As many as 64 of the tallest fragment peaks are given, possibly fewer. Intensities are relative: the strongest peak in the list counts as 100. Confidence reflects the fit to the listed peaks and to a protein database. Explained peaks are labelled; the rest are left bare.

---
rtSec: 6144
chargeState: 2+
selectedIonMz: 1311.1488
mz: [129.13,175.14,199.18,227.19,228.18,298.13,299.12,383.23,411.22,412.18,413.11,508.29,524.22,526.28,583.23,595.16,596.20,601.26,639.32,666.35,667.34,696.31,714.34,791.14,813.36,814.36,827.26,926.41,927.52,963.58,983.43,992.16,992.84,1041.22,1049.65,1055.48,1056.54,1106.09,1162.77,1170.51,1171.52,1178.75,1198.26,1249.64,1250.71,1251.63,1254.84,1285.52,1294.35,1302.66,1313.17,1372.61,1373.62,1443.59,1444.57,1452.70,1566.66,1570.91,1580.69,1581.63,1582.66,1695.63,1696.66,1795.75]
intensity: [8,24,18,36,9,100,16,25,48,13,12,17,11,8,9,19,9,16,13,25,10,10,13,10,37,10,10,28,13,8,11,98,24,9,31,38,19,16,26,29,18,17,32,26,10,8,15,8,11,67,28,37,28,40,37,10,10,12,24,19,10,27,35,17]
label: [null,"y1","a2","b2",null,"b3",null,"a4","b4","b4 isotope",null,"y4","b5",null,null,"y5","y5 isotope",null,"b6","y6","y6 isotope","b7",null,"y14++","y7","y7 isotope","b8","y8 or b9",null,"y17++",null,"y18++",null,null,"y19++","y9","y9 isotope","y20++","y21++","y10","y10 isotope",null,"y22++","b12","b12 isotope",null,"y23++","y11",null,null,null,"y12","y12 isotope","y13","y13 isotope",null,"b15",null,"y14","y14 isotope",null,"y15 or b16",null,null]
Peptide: ILALIDGMVDHASDDELFASGYLR
Confidence in the match: confident, 99%
Modifications: none | Theoretical neutral mass: 2620.2843 Da | Precursor mass error: -0.5 ppm | Matched intensity: 75% | Bonds covered: 19 of 23 | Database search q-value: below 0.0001 | Observed mass: 2620.283 Da

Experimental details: Cleaved with trypsin. Fragmentation was carried out by HCD, with Orbitrap Fusion as the instrument. Fragment m/z values are accurate only to about 0.5.